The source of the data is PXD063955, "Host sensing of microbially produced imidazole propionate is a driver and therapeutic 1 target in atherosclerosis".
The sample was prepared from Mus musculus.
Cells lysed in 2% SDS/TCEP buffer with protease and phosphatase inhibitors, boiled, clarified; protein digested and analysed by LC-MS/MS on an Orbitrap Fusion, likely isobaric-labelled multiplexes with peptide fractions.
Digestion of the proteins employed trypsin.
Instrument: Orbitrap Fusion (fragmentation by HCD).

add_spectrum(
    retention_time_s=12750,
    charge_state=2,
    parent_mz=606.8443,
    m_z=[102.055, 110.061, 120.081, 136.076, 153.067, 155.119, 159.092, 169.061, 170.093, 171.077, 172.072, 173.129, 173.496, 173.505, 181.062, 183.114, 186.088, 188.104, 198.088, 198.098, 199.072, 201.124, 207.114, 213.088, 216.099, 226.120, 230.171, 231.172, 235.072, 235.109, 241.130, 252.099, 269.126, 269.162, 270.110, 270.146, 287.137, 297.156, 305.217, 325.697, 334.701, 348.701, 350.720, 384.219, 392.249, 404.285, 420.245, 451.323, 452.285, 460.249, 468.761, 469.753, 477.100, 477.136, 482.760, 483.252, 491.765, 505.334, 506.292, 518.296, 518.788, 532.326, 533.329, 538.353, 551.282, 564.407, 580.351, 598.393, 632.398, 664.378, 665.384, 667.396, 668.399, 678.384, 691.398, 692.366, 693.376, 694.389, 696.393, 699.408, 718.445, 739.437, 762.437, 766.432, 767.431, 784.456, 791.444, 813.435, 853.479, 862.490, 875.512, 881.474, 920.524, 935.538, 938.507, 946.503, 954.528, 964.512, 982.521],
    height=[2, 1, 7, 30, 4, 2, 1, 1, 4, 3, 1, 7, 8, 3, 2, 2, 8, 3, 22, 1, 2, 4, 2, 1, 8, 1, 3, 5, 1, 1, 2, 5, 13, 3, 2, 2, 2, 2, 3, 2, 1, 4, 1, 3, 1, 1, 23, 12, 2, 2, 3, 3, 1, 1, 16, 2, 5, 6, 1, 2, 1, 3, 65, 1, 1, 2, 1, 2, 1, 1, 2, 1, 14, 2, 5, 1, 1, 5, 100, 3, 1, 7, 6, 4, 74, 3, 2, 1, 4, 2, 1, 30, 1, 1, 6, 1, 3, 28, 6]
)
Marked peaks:
- 231.172: y_2 +VI
- 392.249: b_1 +(tmtpro)-S
- 505.334: b_2 +L
- 739.437: b_4 +SF
- 982.521: b_6 +EN
- 964.512: b_6-H2O
- 954.528: a_6
- 102.055: imm E
- 120.081: imm F
- 305.217: tag ion
Candidate: (tmtpro)-SLSFENVI
Confidence in the match: highly likely
Modified residues: a TMTpro tag on the N-terminus
Molecular formula: C49[13C]7H90N10[15N]2O17
Calculated monoisotopic mass: 1211.6722 Da
Error: +1.5 ppm
Explained intensity: 10%
Backbone bonds with an ion: 4 of 7
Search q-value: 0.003
Source protein: SLAM family member 7 (Slamf7, Q8BHK6)
Position in protein: 326-333
Observed mass: 1211.674 Da
Order not shown by the fragments: S3-F4, E5-N6, V7-I8